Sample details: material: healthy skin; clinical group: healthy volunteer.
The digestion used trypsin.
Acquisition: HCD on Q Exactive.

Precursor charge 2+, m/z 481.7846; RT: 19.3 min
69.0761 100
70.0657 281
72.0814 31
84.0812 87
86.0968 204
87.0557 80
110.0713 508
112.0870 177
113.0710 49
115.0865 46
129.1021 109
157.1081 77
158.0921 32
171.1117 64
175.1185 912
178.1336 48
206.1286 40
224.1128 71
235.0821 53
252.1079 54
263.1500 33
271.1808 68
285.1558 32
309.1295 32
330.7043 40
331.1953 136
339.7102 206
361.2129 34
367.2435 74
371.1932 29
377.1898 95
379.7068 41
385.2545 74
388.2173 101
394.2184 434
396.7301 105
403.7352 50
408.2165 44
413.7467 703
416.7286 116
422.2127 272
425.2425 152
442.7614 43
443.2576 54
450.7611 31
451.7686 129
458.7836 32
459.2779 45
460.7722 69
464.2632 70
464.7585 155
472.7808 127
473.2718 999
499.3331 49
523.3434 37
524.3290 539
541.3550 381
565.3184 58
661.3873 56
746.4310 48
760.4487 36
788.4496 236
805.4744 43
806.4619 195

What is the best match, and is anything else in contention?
{"LGNHPIRR": "99%"}

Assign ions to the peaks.
mz,ion
70.0657,imm. P
86.0968,imm. L/I
87.0557,imm. N
110.0713,imm. H
112.0870,imm. R-NH3
157.1081,y(1)-H2O
158.0921,y(1)-NH3
171.1117,b(2)
175.1185,y(1)
224.1128,internal NH-CO
252.1079,internal NH
271.1808,y(4)(2+)
285.1558,b(3)
309.1295,internal GNH
331.1953,y(5)-NH3(2+)
339.7102,y(5)(2+)
367.2435,internal PIR
388.2173,y(6)-NH3(2+)
394.2184,a(4)
396.7301,y(6)(2+)
416.7286,y(7)-NH3(2+)
422.2127,b(4)
425.2425,y(7)(2+)
472.7808,precursor-H2O(2+)
473.2718,precursor-NH3(2+)
523.3434,y(4)-H2O
524.3290,y(4)-NH3
541.3550,y(4)
661.3873,y(5)-NH3
788.4496,b(7)

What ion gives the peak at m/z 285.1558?
The peak at m/z 285.1558 belongs to b(3), i.e. the first 3 residues (LGN), charge 1+.

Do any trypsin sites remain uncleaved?
Number missed: 1, directly after R7.

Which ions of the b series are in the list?
b2, b3, b4 and b7.